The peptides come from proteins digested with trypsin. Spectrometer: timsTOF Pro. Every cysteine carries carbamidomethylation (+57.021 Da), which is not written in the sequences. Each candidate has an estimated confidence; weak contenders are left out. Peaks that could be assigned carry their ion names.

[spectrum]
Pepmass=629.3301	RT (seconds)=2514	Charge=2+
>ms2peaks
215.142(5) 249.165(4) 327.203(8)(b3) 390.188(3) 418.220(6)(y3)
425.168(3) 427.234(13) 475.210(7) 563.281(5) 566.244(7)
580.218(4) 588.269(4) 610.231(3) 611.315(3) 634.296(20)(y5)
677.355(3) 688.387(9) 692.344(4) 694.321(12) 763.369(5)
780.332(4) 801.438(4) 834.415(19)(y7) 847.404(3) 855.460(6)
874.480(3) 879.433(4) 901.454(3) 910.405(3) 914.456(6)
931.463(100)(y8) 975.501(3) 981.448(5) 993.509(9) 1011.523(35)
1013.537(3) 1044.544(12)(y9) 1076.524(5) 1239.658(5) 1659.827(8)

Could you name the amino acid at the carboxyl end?
Arginine, i.e. R.

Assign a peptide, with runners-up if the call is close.
VNLPSITDGWR (0.99)